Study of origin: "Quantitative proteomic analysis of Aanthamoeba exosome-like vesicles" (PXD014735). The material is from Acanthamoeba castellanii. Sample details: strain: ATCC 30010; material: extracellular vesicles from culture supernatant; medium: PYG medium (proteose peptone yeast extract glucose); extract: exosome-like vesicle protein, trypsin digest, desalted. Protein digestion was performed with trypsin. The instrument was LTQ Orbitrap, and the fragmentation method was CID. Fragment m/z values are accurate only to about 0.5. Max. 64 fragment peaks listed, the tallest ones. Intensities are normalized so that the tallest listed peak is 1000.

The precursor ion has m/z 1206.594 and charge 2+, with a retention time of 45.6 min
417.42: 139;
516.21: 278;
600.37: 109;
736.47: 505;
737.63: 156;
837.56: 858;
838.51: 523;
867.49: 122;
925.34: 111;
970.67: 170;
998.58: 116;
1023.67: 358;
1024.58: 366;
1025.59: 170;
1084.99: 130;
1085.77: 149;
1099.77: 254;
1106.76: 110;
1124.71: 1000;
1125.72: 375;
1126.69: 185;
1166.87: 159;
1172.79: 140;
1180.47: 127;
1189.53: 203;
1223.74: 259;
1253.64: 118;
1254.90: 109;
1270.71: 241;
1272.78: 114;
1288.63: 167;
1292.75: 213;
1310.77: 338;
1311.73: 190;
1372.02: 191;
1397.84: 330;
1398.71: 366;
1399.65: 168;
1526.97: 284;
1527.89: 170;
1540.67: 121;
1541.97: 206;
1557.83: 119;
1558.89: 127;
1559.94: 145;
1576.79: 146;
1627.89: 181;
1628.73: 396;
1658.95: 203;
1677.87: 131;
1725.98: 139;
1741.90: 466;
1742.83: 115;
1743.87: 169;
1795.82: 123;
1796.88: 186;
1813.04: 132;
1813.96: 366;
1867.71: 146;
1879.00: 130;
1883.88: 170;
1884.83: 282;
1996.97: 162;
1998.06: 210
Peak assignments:
m/z 417.42: y3 +QNR
m/z 736.47: y6 +GYV
m/z 837.56: y7 +T
m/z 1023.67: y8 +W
m/z 1124.71: y9 +T
m/z 1223.74: y10 +V
m/z 1310.77: y11 +S
m/z 1397.84: y12 +S
m/z 1526.97: y13 +E
m/z 1627.89: y14 +T
m/z 1741.90: y15 +N
m/z 1813.04: y16 +A
m/z 1883.88: y17 +A
m/z 1996.97: y18 +I
m/z 1099.77: y20(2+) +SN
m/z 600.37: b6
m/z 1288.63: b13
m/z 1292.75: y11-H2O
m/z 998.58: b10-NH3
m/z 1270.71: b13-H2O
m/z 1557.83: b15-H2O
m/z 1558.89: b15-NH3
m/z 1658.95: b16-H2O
m/z 1879.00: b18-H2O
m/z 737.63: y6 M+1
m/z 838.51: y7 M+1
m/z 1125.72: y9 M+1
m/z 1311.73: y11 M+1
m/z 1527.89: y13 M+1
m/z 1559.94: b15-NH3 M+1
m/z 1742.83: y15 M+1
m/z 1998.06: y18 M+1
Call: LTSNIAANTESSVTWTGYVQNR
How sure: 99%
Not ruled out: -
Modifications: none; Calculated mass: 2411.1717 Da; Cleavage: one end was not made by the enzyme; Stretches of unproven order: L1-T2, S3-N4, G17-V19, Q20-R22